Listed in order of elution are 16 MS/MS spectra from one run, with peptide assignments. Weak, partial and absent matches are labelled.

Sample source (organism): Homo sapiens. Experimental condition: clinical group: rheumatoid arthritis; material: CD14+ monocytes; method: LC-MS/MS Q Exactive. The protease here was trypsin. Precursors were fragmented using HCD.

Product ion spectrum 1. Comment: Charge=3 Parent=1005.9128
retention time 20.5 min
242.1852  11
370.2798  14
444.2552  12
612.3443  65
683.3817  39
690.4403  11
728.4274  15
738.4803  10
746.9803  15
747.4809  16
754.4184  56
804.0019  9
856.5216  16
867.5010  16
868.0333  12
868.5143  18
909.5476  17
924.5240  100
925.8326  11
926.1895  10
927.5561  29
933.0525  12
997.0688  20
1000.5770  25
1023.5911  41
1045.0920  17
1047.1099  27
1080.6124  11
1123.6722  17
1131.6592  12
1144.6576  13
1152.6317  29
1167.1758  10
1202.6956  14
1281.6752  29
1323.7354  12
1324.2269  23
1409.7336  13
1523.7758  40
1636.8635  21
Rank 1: KIKTQEKAPVKKINQEEVGLAAPAPTAR
Confidence: 99%
Ions assigned:
242.1852  11 "b2"
370.2798  14 "b3"
444.2552  12 "y4"
612.3443  65 "y6"
683.3817  39 "y7"
690.4403  11 "b12^2+"
728.4274  15 "b6"
738.4803  10 "?"
746.9803  15 "b13^2+"
747.4809  16 "b13^2+ isotope"
754.4184  56 "y8"
804.0019  9 "b14^2+"
856.5216  16 "b7"
867.5010  16 "y9"
868.0333  12 "b15^2+"
868.5143  18 "?"
909.5476  17 "b8-18"
924.5240  100 "y10"
925.8326  11 "?"
926.1895  10 "?"
927.5561  29 "b8"
933.0525  12 "?"
997.0688  20 "b17^2+"
1000.5770  25 "?"
1023.5911  41 "y11"
1045.0920  17 "y20^2+"
1047.1099  27 "?"
1080.6124  11 "y21^2+"
1123.6722  17 "b10"
1131.6592  12 "b20^2+"
1144.6576  13 "y22^2+"
1152.6317  29 "y12"
1167.1758  10 "b21^2+"
1202.6956  14 "b22^2+"
1281.6752  29 "y13"
1323.7354  12 "y25^2+"
1324.2269  23 "y25^2+ isotope"
1409.7336  13 "y14"
1523.7758  40 "y15"
1636.8635  21 "y16"

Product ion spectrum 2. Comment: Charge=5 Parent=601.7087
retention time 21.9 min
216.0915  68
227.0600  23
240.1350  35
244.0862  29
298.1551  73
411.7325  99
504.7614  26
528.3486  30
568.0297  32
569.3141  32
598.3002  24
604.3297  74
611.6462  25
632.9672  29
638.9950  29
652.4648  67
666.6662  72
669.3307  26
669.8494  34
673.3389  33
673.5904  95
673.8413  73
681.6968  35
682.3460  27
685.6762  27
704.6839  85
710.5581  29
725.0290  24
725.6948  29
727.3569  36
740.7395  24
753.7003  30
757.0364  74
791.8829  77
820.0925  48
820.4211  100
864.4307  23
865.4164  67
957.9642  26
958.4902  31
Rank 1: WKTMSAKEKGKFEDMAKADKARYER
Confidence: 90%
Ions assigned:
216.0915  68 "?"
227.0600  23 "?"
240.1350  35 "?"
244.0862  29 "?"
298.1551  73 "b2-17"
411.7325  99 "y6^2+"
504.7614  26 "y8^2+"
528.3486  30 "?"
568.0297  32 "?"
569.3141  32 "?"
598.3002  24 "parent-17^5+"
604.3297  74 "y10^2+"
611.6462  25 "?"
632.9672  29 "?"
638.9950  29 "y16^3+"
652.4648  67 "?"
666.6662  72 "?"
669.3307  26 "?"
669.8494  34 "y11^2+"
673.3389  33 "?"
673.5904  95 "?"
673.8413  73 "?"
681.6968  35 "y17^3+"
682.3460  27 "?"
685.6762  27 "?"
704.6839  85 "?"
710.5581  29 "?"
725.0290  24 "?"
725.6948  29 "?"
727.3569  36 "y12^2+"
740.7395  24 "?"
753.7003  30 "?"
757.0364  74 "?"
791.8829  77 "y13^2+"
820.0925  48 "y21^3+"
820.4211  100 "y21^3+ isotope"
864.4307  23 "?"
865.4164  67 "y14^2+"
957.9642  26 "y16^2+"
958.4902  31 "?"

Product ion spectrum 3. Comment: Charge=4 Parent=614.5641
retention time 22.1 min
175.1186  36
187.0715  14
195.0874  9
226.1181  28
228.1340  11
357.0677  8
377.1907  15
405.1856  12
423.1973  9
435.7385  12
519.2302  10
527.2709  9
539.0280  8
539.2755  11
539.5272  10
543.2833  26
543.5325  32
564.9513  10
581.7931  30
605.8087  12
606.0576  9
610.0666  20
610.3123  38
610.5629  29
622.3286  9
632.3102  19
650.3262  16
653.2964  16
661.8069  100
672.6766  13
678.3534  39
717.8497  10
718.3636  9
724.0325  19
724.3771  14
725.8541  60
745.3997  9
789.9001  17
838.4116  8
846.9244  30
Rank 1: EGVHGGLINKKC(cam)YEMASHLRR
Confidence: 99%
Ions assigned:
175.1186  36 "y1"
187.0715  14 "b2"
195.0874  9 "internal HG"
226.1181  28 "?"
228.1340  11 "internal IN"
357.0677  8 "?"
377.1907  15 "?"
405.1856  12 "b4-18"
423.1973  9 "b4"
435.7385  12 "y7^2+"
519.2302  10 "b6-18"
527.2709  9 "?"
539.0280  8 "?"
539.2755  11 "?"
539.5272  10 "?"
543.2833  26 "y18^4+"
543.5325  32 "y18^4+ isotope"
564.9513  10 "y13^3+"
581.7931  30 "y9^2+"
605.8087  12 "?"
606.0576  9 "?"
610.0666  20 "parent-18^4+"
610.3123  38 "parent-17^4+"
610.5629  29 "parent-17^4+ isotope"
622.3286  9 "a7"
632.3102  19 "b7-18"
650.3262  16 "b7"
653.2964  16 "y10-17^2+"
661.8069  100 "y10^2+"
672.6766  13 "?"
678.3534  39 "y17^3+"
717.8497  10 "?"
718.3636  9 "?"
724.0325  19 "y18^3+"
724.3771  14 "?"
725.8541  60 "y11^2+"
745.3997  9 "b8-18"
789.9001  17 "y12^2+"
838.4116  8 "y13-17^2+"
846.9244  30 "y13^2+"

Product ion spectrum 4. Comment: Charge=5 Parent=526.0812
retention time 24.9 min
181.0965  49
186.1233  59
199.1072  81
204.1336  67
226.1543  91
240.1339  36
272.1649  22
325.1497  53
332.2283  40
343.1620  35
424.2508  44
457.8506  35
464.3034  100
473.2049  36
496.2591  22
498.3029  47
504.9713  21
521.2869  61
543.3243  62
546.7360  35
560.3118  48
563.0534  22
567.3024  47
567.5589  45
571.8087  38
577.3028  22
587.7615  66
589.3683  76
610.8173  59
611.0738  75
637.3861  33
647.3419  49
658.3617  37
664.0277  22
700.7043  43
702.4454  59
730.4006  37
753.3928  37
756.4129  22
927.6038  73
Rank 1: SGPTPPTSENEQKQAFPKLTGVKGK
Confidence: 90%
Ions assigned:
181.0965  49 "?"
186.1233  59 "y2-18"
199.1072  81 "?"
204.1336  67 "y2"
226.1543  91 "?"
240.1339  36 "?"
272.1649  22 "?"
325.1497  53 "b4-18"
332.2283  40 "y3"
343.1620  35 "b4"
424.2508  44 "?"
457.8506  35 "?"
464.3034  100 "y9^2+"
473.2049  36 "?"
496.2591  22 "?"
498.3029  47 "?"
504.9713  21 "?"
521.2869  61 "?"
543.3243  62 "?"
546.7360  35 "?"
560.3118  48 "?"
563.0534  22 "?"
567.3024  47 "?"
567.5589  45 "?"
571.8087  38 "?"
577.3028  22 "?"
587.7615  66 "?"
589.3683  76 "y6"
610.8173  59 "?"
611.0738  75 "?"
637.3861  33 "y12^2+"
647.3419  49 "?"
658.3617  37 "?"
664.0277  22 "?"
700.7043  43 "?"
702.4454  59 "y7"
730.4006  37 "?"
753.3928  37 "?"
756.4129  22 "?"
927.6038  73 "y9"

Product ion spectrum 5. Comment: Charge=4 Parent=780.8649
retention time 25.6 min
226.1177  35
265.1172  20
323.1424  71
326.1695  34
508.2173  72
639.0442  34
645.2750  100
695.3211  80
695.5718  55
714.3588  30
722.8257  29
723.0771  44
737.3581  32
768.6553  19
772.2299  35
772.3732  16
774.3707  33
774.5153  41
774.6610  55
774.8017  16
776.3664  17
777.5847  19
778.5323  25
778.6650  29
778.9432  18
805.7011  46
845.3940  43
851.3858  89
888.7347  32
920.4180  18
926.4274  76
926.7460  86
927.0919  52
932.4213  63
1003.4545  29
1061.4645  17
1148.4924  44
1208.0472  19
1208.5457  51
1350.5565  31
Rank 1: LTEPQHGLGSQRDLTHSDSESSLHMSDR
Confidence: 90%
Ions assigned:
226.1177  35 "internal PQ"
265.1172  20 "?"
323.1424  71 "y5^2+"
326.1695  34 "b3-18"
508.2173  72 "y4"
639.0442  34 "?"
645.2750  100 "y5"
695.3211  80 "?"
695.5718  55 "?"
714.3588  30 "?"
722.8257  29 "?"
723.0771  44 "?"
737.3581  32 "?"
768.6553  19 "?"
772.2299  35 "?"
772.3732  16 "?"
774.3707  33 "?"
774.5153  41 "?"
774.6610  55 "?"
774.8017  16 "?"
776.3664  17 "parent-18^4+"
777.5847  19 "?"
778.5323  25 "?"
778.6650  29 "?"
778.9432  18 "?"
805.7011  46 "y22^3+"
845.3940  43 "y7"
851.3858  89 "y15^2+"
888.7347  32 "?"
920.4180  18 "?"
926.4274  76 "y25^3+"
926.7460  86 "?"
927.0919  52 "?"
932.4213  63 "y8"
1003.4545  29 "?"
1061.4645  17 "y9"
1148.4924  44 "y10"
1208.0472  19 "y22^2+"
1208.5457  51 "y22^2+ isotope"
1350.5565  31 "y12"

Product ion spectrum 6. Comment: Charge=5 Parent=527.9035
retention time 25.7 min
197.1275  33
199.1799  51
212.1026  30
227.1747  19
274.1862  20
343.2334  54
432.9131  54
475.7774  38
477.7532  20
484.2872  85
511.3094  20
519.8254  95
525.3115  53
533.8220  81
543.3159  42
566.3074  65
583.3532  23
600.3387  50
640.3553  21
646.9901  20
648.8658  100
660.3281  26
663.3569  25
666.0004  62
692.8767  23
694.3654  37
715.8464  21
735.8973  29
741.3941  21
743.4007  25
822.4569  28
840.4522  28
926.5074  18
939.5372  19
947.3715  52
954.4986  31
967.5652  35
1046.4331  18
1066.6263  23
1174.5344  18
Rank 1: ILKRPTSNGVVSSPNSTSRPTLPVK
Confidence: 90%
Ions assigned:
197.1275  33 "internal PV"
199.1799  51 "a2"
212.1026  30 "internal PN"
227.1747  19 "b2"
274.1862  20 "?"
343.2334  54 "y3"
432.9131  54 "y12^3+"
475.7774  38 "b9-17^2+"
477.7532  20 "?"
484.2872  85 "b9^2+"
511.3094  20 "?"
519.8254  95 "?"
525.3115  53 "b10-17^2+"
533.8220  81 "b10^2+"
543.3159  42 "y10^2+"
566.3074  65 "?"
583.3532  23 "b11^2+"
600.3387  50 "y11^2+"
640.3553  21 "y12-17^2+"
646.9901  20 "?"
648.8658  100 "y12^2+"
660.3281  26 "?"
663.3569  25 "?"
666.0004  62 "?"
692.8767  23 "?"
694.3654  37 "?"
715.8464  21 "?"
735.8973  29 "y14^2+"
741.3941  21 "?"
743.4007  25 "?"
822.4569  28 "?"
840.4522  28 "?"
926.5074  18 "?"
939.5372  19 "?"
947.3715  52 "?"
954.4986  31 "?"
967.5652  35 "b9"
1046.4331  18 "?"
1066.6263  23 "b10"
1174.5344  18 "?"

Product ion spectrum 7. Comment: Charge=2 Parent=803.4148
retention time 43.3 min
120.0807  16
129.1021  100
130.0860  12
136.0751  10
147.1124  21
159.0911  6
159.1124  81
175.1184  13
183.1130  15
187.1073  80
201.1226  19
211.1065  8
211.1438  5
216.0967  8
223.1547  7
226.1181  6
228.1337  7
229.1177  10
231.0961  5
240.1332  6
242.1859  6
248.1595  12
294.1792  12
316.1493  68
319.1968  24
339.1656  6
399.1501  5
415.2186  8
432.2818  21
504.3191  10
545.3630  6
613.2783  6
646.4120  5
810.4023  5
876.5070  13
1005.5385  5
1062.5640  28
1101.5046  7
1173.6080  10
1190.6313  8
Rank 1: SVEVQGETETIIATK at M+1
Confidence: 65%
Also possible: SVEVQ(deam)GETETIIATK (20%)
The 1 Da shift has two readings: isotope or deamidation.
Ions assigned, taking the likeliest candidate:
120.0807  16 "?"
129.1021  100 "y1-18"
130.0860  12 "y1-17"
136.0751  10 "?"
147.1124  21 "y1"
159.0911  6 "?"
159.1124  81 "a2"
175.1184  13 "?"
183.1130  15 "?"
187.1073  80 "b2"
201.1226  19 "internal VE-28"
211.1065  8 "internal VE-18"
211.1438  5 "?"
216.0967  8 "?"
223.1547  7 "?"
226.1181  6 "?"
228.1337  7 "internal VQ"
229.1177  10 "internal VE"
231.0961  5 "internal ET"
240.1332  6 "?"
242.1859  6 "?"
248.1595  12 "y2"
294.1792  12 "?"
316.1493  68 "b3"
319.1968  24 "y3"
339.1656  6 "?"
399.1501  5 "?"
415.2186  8 "b4"
432.2818  21 "y4"
504.3191  10 "?"
545.3630  6 "y5"
613.2783  6 "?"
646.4120  5 "y6"
810.4023  5 "?"
876.5070  13 "y8"
1005.5385  5 "y9"
1062.5640  28 "y10"
1101.5046  7 "?"
1173.6080  10 "?"
1190.6313  8 "y11"

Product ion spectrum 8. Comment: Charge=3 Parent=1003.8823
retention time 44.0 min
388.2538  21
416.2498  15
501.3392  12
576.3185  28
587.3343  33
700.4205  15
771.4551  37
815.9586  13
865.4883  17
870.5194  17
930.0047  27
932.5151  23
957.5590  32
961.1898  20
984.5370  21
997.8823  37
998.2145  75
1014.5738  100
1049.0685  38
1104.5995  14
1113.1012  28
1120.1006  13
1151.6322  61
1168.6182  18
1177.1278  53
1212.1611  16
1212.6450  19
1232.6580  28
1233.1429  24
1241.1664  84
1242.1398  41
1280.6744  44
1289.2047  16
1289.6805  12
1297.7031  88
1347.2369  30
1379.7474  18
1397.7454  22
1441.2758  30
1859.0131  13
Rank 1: KSTVLQQQYNRVGKVEHGSVALPAIMR
Confidence: 99%
Ions assigned:
388.2538  21 "a4"
416.2498  15 "b4"
501.3392  12 "?"
576.3185  28 "y11^2+"
587.3343  33 "y5"
700.4205  15 "y6"
771.4551  37 "y7"
815.9586  13 "b14^2+"
865.4883  17 "b15^2+"
870.5194  17 "y8"
930.0047  27 "b16^2+"
932.5151  23 "?"
957.5590  32 "y9"
961.1898  20 "y26^3+"
984.5370  21 "?"
997.8823  37 "parent-18^3+"
998.2145  75 "parent-17^3+"
1014.5738  100 "y10"
1049.0685  38 "y19^2+"
1104.5995  14 "y20-17^2+"
1113.1012  28 "y20^2+"
1120.1006  13 "b20^2+"
1151.6322  61 "y11"
1168.6182  18 "y21-17^2+"
1177.1278  53 "y21^2+"
1212.1611  16 "b22^2+"
1212.6450  19 "?"
1232.6580  28 "y22-17^2+"
1233.1429  24 "?"
1241.1664  84 "y22^2+"
1242.1398  41 "?"
1280.6744  44 "y12"
1289.2047  16 "y23-17^2+"
1289.6805  12 "?"
1297.7031  88 "y23^2+"
1347.2369  30 "y24^2+"
1379.7474  18 "y13"
1397.7454  22 "y25^2+"
1441.2758  30 "y26^2+"
1859.0131  13 "b16"

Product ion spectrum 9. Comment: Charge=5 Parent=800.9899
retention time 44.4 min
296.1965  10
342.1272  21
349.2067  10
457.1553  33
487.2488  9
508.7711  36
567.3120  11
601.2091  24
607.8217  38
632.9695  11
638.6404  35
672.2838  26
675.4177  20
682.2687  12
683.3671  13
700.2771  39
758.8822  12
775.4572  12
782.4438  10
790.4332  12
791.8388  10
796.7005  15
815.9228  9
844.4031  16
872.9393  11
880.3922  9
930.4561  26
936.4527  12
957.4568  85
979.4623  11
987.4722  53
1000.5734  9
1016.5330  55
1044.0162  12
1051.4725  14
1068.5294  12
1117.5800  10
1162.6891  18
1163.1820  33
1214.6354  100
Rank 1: SKPSSPVVSEKEFNLDDNIPEDDSGVPTPEDAGKSGKK at M+1
Confidence: 90%
Ions assigned:
296.1965  10 "internal PVV"
342.1272  21 "internal PED"
349.2067  10 "?"
457.1553  33 "internal PEDD"
487.2488  9 "b5"
508.7711  36 "y10^2+"
567.3120  11 "internal PSSPVV"
601.2091  24 "internal PEDDSG"
607.8217  38 "y12^2+"
632.9695  11 "?"
638.6404  35 "y19^3+"
672.2838  26 "?"
675.4177  20 "y7"
682.2687  12 "?"
683.3671  13 "b7"
700.2771  39 "?"
758.8822  12 "b14^2+"
775.4572  12 "?"
782.4438  10 "b8"
790.4332  12 "y8"
791.8388  10 "?"
796.7005  15 "?"
815.9228  9 "?"
844.4031  16 "y17^2+"
872.9393  11 "b16^2+"
880.3922  9 "?"
930.4561  26 "b17^2+"
936.4527  12 "?"
957.4568  85 "y19^2+"
979.4623  11 "?"
987.4722  53 "b18^2+"
1000.5734  9 "?"
1016.5330  55 "y10"
1044.0162  12 "b19^2+"
1051.4725  14 "?"
1068.5294  12 "?"
1117.5800  10 "y11"
1162.6891  18 "?"
1163.1820  33 "?"
1214.6354  100 "y12"

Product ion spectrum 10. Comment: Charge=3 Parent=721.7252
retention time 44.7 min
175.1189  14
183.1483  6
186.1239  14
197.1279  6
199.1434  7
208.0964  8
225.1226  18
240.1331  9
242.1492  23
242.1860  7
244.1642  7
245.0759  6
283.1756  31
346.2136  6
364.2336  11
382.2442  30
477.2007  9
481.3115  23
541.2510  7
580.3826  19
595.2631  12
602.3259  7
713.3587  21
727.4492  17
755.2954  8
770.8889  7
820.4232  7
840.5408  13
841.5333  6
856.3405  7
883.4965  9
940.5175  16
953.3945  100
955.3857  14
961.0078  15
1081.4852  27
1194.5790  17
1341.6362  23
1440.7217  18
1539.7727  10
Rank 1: IQPGKVVVFIKPTC(cam)PYC(cam)R at M+1
Confidence: 90%
Ions assigned:
175.1189  14 "y1"
183.1483  6 "?"
186.1239  14 "internal GK"
197.1279  6 "?"
199.1434  7 "internal VV"
208.0964  8 "?"
225.1226  18 "b2-17"
240.1331  9 "?"
242.1492  23 "b2"
242.1860  7 "internal IK"
244.1642  7 "?"
245.0759  6 "?"
283.1756  31 "internal PGK"
346.2136  6 "internal VVF"
364.2336  11 "?"
382.2442  30 "internal PGKV"
477.2007  9 "y7^2+"
481.3115  23 "internal PGKVV"
541.2510  7 "y8^2+"
580.3826  19 "internal PGKVVV"
595.2631  12 "y4"
602.3259  7 "?"
713.3587  21 "?"
727.4492  17 "?"
755.2954  8 "y5"
770.8889  7 "?"
820.4232  7 "?"
840.5408  13 "?"
841.5333  6 "?"
856.3405  7 "y6"
883.4965  9 "?"
940.5175  16 "?"
953.3945  100 "y7"
955.3857  14 "?"
961.0078  15 "y16^2+"
1081.4852  27 "y8"
1194.5790  17 "y9"
1341.6362  23 "y10"
1440.7217  18 "y11"
1539.7727  10 "y12"

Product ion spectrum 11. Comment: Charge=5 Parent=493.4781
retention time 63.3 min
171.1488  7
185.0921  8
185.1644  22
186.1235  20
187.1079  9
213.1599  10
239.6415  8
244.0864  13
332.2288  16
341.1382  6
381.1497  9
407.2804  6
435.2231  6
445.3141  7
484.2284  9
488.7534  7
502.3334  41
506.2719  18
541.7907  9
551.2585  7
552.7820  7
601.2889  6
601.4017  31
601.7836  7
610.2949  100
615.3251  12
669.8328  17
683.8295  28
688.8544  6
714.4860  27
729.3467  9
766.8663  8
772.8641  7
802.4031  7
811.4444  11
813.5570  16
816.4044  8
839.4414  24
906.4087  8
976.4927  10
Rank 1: TRTFYGLHQDFPSVVLVGLGKK at M+1
Confidence: 90%
Ions assigned:
171.1488  7 "?"
185.0921  8 "internal PS"
185.1644  22 "internal VL-28"
186.1235  20 "internal GK"
187.1079  9 "internal SV"
213.1599  10 "internal VL"
239.6415  8 "?"
244.0864  13 "?"
332.2288  16 "y3"
341.1382  6 "?"
381.1497  9 "internal HQD"
407.2804  6 "y8^2+"
435.2231  6 "?"
445.3141  7 "y4"
484.2284  9 "?"
488.7534  7 "b8^2+"
502.3334  41 "y5"
506.2719  18 "b4"
541.7907  9 "?"
551.2585  7 "?"
552.7820  7 "b9^2+"
601.2889  6 "b10-18^2+"
601.4017  31 "y6"
601.7836  7 "b10-17^2+"
610.2949  100 "b10^2+"
615.3251  12 "?"
669.8328  17 "?"
683.8295  28 "b11^2+"
688.8544  6 "?"
714.4860  27 "y7"
729.3467  9 "?"
766.8663  8 "b13-18^2+"
772.8641  7 "?"
802.4031  7 "?"
811.4444  11 "a7"
813.5570  16 "y8"
816.4044  8 "b14-18^2+"
839.4414  24 "b7"
906.4087  8 "?"
976.4927  10 "b8"

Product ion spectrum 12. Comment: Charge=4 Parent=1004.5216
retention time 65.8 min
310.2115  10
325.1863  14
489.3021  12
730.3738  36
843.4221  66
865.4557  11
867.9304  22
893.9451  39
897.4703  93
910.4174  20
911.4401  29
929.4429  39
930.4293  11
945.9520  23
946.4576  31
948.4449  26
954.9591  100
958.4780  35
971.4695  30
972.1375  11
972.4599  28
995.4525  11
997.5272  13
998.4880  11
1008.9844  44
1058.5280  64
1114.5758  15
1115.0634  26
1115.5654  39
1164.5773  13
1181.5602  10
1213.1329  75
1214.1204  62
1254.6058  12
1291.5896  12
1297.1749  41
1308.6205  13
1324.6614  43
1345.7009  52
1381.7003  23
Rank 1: SSGPWNKTAPVQAPPAPVIVTETPEPAMTSGVYRPPGAR at M+1
Confidence: 90%
Ions assigned:
310.2115  10 "internal PVI"
325.1863  14 "internal PVQ"
489.3021  12 "?"
730.3738  36 "y14^2+"
843.4221  66 "y16^2+"
865.4557  11 "?"
867.9304  22 "?"
893.9451  39 "y17^2+"
897.4703  93 "y26^3+"
910.4174  20 "?"
911.4401  29 "b9-18"
929.4429  39 "b9"
930.4293  11 "?"
945.9520  23 "?"
946.4576  31 "?"
948.4449  26 "?"
954.9591  100 "?"
958.4780  35 "y18^2+"
971.4695  30 "?"
972.1375  11 "?"
972.4599  28 "?"
995.4525  11 "?"
997.5272  13 "?"
998.4880  11 "?"
1008.9844  44 "y19^2+"
1058.5280  64 "y20^2+"
1114.5758  15 "b22^2+"
1115.0634  26 "y21^2+"
1115.5654  39 "y21^2+ isotope"
1164.5773  13 "?"
1181.5602  10 "?"
1213.1329  75 "y23^2+"
1214.1204  62 "?"
1254.6058  12 "?"
1291.5896  12 "?"
1297.1749  41 "y25^2+"
1308.6205  13 "?"
1324.6614  43 "b13"
1345.7009  52 "y26^2+"
1381.7003  23 "?"

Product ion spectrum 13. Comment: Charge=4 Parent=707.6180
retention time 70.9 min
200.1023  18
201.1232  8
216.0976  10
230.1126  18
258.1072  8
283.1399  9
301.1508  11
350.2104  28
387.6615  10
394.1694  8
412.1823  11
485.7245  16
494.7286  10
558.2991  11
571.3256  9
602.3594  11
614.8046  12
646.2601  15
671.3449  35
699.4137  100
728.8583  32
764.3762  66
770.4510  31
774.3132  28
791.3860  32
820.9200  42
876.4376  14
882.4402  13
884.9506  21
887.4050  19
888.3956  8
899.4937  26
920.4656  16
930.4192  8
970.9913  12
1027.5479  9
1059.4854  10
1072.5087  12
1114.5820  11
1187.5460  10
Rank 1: QATQVLQEMRDLGELSQEAPGLREK at M+1
Confidence: 90%
Ions assigned:
200.1023  18 "b2"
201.1232  8 "?"
216.0976  10 "?"
230.1126  18 "?"
258.1072  8 "?"
283.1399  9 "b3-18"
301.1508  11 "b3"
350.2104  28 "y6^2+"
387.6615  10 "?"
394.1694  8 "?"
412.1823  11 "b4-17"
485.7245  16 "?"
494.7286  10 "?"
558.2991  11 "?"
571.3256  9 "?"
602.3594  11 "y5"
614.8046  12 "?"
646.2601  15 "?"
671.3449  35 "?"
699.4137  100 "y6"
728.8583  32 "?"
764.3762  66 "?"
770.4510  31 "y7"
774.3132  28 "?"
791.3860  32 "b14-18^2+"
820.9200  42 "?"
876.4376  14 "?"
882.4402  13 "?"
884.9506  21 "?"
887.4050  19 "?"
888.3956  8 "?"
899.4937  26 "y8"
920.4656  16 "?"
930.4192  8 "?"
970.9913  12 "?"
1027.5479  9 "y9"
1059.4854  10 "?"
1072.5087  12 "?"
1114.5820  11 "y10"
1187.5460  10 "?"

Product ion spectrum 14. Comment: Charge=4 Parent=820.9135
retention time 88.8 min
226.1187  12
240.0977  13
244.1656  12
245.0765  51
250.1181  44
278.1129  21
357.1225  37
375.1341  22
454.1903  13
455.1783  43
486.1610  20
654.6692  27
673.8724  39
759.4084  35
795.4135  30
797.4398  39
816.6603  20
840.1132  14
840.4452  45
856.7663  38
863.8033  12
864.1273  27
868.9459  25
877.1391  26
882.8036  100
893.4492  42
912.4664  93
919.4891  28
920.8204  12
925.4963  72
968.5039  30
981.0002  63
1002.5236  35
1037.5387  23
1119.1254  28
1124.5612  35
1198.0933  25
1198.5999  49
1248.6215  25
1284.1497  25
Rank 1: QVEDLQATFSSIHSFQDLSSSILAQSRER at M+1
Confidence: 90%
Ions assigned:
226.1187  12 "?"
240.0977  13 "?"
244.1656  12 "?"
245.0765  51 "?"
250.1181  44 "?"
278.1129  21 "?"
357.1225  37 "?"
375.1341  22 "?"
454.1903  13 "b4-18"
455.1783  43 "b4-17"
486.1610  20 "?"
654.6692  27 "?"
673.8724  39 "y12^2+"
759.4084  35 "?"
795.4135  30 "y14^2+"
797.4398  39 "?"
816.6603  20 "?"
840.1132  14 "?"
840.4452  45 "?"
856.7663  38 "?"
863.8033  12 "?"
864.1273  27 "?"
868.9459  25 "y15^2+"
877.1391  26 "?"
882.8036  100 "?"
893.4492  42 "?"
912.4664  93 "y16^2+"
919.4891  28 "?"
920.8204  12 "?"
925.4963  72 "?"
968.5039  30 "?"
981.0002  63 "y17^2+"
1002.5236  35 "?"
1037.5387  23 "y18^2+"
1119.1254  28 "?"
1124.5612  35 "y20^2+"
1198.0933  25 "y21^2+"
1198.5999  49 "y21^2+ isotope"
1248.6215  25 "y22^2+"
1284.1497  25 "y23^2+"

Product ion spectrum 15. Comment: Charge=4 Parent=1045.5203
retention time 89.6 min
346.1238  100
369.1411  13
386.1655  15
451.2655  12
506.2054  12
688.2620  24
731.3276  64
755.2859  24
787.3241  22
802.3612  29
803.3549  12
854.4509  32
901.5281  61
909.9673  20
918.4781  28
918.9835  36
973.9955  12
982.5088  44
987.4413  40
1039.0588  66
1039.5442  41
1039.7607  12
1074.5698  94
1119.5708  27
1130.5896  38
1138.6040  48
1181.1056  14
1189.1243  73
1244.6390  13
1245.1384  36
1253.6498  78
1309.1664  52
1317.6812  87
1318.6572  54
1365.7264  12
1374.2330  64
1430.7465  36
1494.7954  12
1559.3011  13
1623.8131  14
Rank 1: SEEMQTVQQEQLLQETQALQQSFLSEKDSLLQRER at M+1
Confidence: 85%
Also possible: something else (15%)
Ions assigned:
346.1238  100 "b3"
369.1411  13 "?"
386.1655  15 "internal QQE"
451.2655  12 "y7^2+"
506.2054  12 "?"
688.2620  24 "b6-18"
731.3276  64 "?"
755.2859  24 "?"
787.3241  22 "b7-18"
802.3612  29 "?"
803.3549  12 "?"
854.4509  32 "y14^2+"
901.5281  61 "y7"
909.9673  20 "y15-17^2+"
918.4781  28 "y15^2+"
918.9835  36 "y15^2+ isotope"
973.9955  12 "y16-17^2+"
982.5088  44 "y16^2+"
987.4413  40 "?"
1039.0588  66 "y17^2+"
1039.5442  41 "?"
1039.7607  12 "?"
1074.5698  94 "y18^2+"
1119.5708  27 "?"
1130.5896  38 "?"
1138.6040  48 "y19^2+"
1181.1056  14 "?"
1189.1243  73 "y20^2+"
1244.6390  13 "y21-18^2+"
1245.1384  36 "y21-17^2+"
1253.6498  78 "y21^2+"
1309.1664  52 "y22-17^2+"
1317.6812  87 "y22^2+"
1318.6572  54 "?"
1365.7264  12 "y23-17^2+"
1374.2330  64 "y23^2+"
1430.7465  36 "y24^2+"
1494.7954  12 "y25^2+"
1559.3011  13 "y26^2+"
1623.8131  14 "?"

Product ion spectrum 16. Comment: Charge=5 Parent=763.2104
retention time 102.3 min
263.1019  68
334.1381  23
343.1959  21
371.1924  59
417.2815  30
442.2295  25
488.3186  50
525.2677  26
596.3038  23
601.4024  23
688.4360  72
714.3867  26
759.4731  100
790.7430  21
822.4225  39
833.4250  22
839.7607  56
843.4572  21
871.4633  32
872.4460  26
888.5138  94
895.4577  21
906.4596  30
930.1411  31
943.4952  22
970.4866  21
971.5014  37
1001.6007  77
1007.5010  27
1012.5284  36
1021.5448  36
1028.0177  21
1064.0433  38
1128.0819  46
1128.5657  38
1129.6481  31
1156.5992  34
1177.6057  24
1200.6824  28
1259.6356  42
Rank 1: DAALATALGDKKSLEGDLEDLKDQIAQLEASLAAAKK at M+1
Confidence: 85%
Also possible: something else (15%)
Ions assigned:
263.1019  68 "?"
334.1381  23 "?"
343.1959  21 "a4"
371.1924  59 "b4"
417.2815  30 "y4"
442.2295  25 "b5"
488.3186  50 "y5"
525.2677  26 "b6-18"
596.3038  23 "b7-18"
601.4024  23 "y6"
688.4360  72 "y7"
714.3867  26 "?"
759.4731  100 "y8"
790.7430  21 "b23^3+"
822.4225  39 "?"
833.4250  22 "b24^3+"
839.7607  56 "?"
843.4572  21 "?"
871.4633  32 "?"
872.4460  26 "?"
888.5138  94 "y9"
895.4577  21 "?"
906.4596  30 "?"
930.1411  31 "?"
943.4952  22 "?"
970.4866  21 "?"
971.5014  37 "?"
1001.6007  77 "y10"
1007.5010  27 "b20^2+"
1012.5284  36 "?"
1021.5448  36 "?"
1028.0177  21 "?"
1064.0433  38 "b21^2+"
1128.0819  46 "b22^2+"
1128.5657  38 "?"
1129.6481  31 "y11"
1156.5992  34 "?"
1177.6057  24 "?"
1200.6824  28 "y12"
1259.6356  42 "?"